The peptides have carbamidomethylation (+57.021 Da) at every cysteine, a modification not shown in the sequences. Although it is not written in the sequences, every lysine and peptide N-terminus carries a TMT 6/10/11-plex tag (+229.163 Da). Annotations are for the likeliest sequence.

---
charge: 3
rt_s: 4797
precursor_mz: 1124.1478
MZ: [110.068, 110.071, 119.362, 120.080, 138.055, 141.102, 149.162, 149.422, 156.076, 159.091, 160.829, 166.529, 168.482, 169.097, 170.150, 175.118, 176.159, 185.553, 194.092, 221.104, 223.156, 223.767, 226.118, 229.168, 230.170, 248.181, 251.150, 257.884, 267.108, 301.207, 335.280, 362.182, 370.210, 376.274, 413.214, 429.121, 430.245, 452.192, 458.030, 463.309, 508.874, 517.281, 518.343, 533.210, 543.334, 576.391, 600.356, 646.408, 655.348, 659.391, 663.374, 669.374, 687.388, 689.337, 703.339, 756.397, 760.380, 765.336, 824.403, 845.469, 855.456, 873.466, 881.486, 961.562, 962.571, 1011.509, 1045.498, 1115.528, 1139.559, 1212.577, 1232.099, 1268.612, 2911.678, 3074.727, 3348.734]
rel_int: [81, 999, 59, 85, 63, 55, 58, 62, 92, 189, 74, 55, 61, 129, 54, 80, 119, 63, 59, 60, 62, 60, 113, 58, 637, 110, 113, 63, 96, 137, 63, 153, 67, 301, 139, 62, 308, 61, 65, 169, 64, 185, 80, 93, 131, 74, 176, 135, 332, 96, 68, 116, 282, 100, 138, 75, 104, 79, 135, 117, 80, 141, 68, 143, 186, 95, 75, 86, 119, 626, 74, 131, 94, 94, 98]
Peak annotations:
175.12 y1
655.35 y6
756.40 y7
1115.53 y10
1212.58 y11
301.21 b1
430.25 b2
543.33 b3
600.36 b4
687.39 b5
873.47 b6
413.21 y4-17
669.37 b5-18
855.46 b6-18
659.39 a5
845.47 a6
110.07 imm(H)
159.09 imm(W)
230.17 cleaved tag
Sequences that fit: {"AELGSWS(+79.97)S(+79.97)QEHLEWEPACQTPQPSAR": 0.90}
Chemical formula: C136[13C]4H211N38[15N]O52P2S; Calculated mass: 3369.4366 Da; Error: -4.4 ppm; Intensity explained: 47%; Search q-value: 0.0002; Protein match: Kinesin-like protein KIFC3 (KIFC3, Q9BVG8); Position in protein: 777-802; Precursor neutral mass: 3369.422 Da; Stretches of unproven order: S7-E15, A17-Q19, P21-A25

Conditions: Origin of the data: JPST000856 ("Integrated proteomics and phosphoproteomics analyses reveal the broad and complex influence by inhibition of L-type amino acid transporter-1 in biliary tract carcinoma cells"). The sample material stems from Homo sapiens. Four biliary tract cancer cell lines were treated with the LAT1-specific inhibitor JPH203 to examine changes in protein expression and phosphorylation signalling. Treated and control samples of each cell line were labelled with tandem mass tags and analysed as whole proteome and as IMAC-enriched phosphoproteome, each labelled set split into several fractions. Enzymatic digestion was performed using trypsin. Instrument: Q Exactive.